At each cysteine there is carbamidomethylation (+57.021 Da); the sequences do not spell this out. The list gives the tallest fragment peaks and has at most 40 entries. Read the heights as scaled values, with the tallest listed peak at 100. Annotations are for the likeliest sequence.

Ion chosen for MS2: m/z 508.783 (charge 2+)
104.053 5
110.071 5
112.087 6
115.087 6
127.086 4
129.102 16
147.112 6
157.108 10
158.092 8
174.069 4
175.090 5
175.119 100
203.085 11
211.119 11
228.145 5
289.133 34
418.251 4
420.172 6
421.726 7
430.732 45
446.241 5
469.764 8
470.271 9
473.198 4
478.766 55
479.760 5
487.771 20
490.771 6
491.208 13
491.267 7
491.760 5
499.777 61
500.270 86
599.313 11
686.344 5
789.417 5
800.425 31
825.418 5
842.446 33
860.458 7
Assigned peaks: 112.087 = Imm-R-NH3; 157.108 = y1-H2O; 158.092 = y1-NH3; 175.119 = y1; 211.119 = b2-NH3; 228.145 = b2; 418.251 = y3; 421.726 = b7^2; 470.271 = b4; 499.777 = parent-H2O^2; 500.270 = parent-NH3^2; 599.313 = b5; 686.344 = b6; 789.417 = y6; 825.418 = b7-NH3; 842.446 = b7
Ranking:
1) ARLEESRR (95%)
Modifications: none
Formula: C40H73N17O14
Backbone bonds with an ion: 5 of 7
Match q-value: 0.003
Neutral mass: 1015.551 Da
Order not shown by the fragments: A1-R2, L3-E4

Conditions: The biological source of the sample is Homo sapiens. Sample conditions: material: right atrium biopsy; clinical group: mitral valve regurgitation; fraction: 2. The protein sample was treated with trypsin for digestion. Acquired on Q Exactive with HCD.